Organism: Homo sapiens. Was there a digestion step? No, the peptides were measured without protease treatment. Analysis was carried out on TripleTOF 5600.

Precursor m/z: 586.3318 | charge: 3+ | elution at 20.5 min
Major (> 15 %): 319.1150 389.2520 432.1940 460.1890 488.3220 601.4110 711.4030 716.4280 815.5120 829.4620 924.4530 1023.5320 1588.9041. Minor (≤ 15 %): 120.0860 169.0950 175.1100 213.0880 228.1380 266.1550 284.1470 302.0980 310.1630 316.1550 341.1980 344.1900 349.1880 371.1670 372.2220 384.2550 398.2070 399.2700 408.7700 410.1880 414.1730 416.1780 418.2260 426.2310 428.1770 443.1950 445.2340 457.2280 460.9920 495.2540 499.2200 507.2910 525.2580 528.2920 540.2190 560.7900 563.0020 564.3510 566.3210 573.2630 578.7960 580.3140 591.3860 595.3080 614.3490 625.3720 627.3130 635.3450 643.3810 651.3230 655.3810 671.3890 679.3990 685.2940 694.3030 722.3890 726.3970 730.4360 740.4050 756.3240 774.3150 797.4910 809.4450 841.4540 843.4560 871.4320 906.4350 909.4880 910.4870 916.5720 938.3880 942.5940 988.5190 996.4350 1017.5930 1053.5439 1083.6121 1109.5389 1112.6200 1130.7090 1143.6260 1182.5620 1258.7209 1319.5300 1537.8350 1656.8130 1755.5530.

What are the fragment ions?
389.2520 y3, 488.3220 y4, 601.4110 y5, 716.4280 y6, 815.5120 y7, 916.5720 y8, 1017.5930 y9, 1130.7090 y10, 1588.9041 y14, 843.4560 y15^2+, 169.0950 b2, 371.1670 b4, 499.2200 b5, 627.3130 b6, 740.4050 b7, 841.4540 b8, 578.7960 b11^2+, 635.3450 b12^2+, 372.2220 y3-NH3, 797.4910 y7-H2O, 722.3890 b7-H2O, 924.4530 b9-H2O, 1023.5320 b10-H2O, 726.3970 b14-H2O^2+, 580.3140 p-H2O^3+, 316.1550 internal-TVD, 428.1770 internal-PDSQ

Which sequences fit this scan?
{"APDSQKLTTVDIVTLR": "almost certain"}

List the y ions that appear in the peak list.
y3, y4, y5, y6, y7, y8, y9, y10, y14 and y15.

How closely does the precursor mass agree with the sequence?
Taking 586.3316 as the calculated m/z, the error equals +0.3 ppm.